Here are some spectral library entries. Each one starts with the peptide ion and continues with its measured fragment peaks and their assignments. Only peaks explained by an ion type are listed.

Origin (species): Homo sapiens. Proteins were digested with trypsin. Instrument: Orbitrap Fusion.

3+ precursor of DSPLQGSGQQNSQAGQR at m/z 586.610
175.072 34 a2
175.120 41 y1
183.150 33 PL-28 internal
186.088 22 QG internal
211.145 25 PL internal
282.110 54 b3-18
339.205 66 PLQ internal
360.202 62 y3
413.206 20 b4
431.237 100 y4
559.300 60 y5
646.331 86 y6
664.805 22 y13-17^2+
743.349 23 y7-17
760.377 87 y7
871.411 28 y8-17
888.432 35 y8
P(correct): 0.99

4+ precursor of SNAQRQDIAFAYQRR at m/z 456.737
120.081 34 imm. F
136.076 22 imm. Y
175.119 41 y1
185.056 17 b2-17
202.083 32 b2
420.730 37 y6^2+
475.262 25 y11^3+
512.792 46 y8^2+
517.948 25 y12^3+
518.279 28 y12^3+ iso1
541.627 100 y13^3+
570.307 13 y9^2+
579.641 22 y14^3+
605.321 21 y4-17
676.357 29 y5-17
823.430 13 y6-17
P(correct): 0.99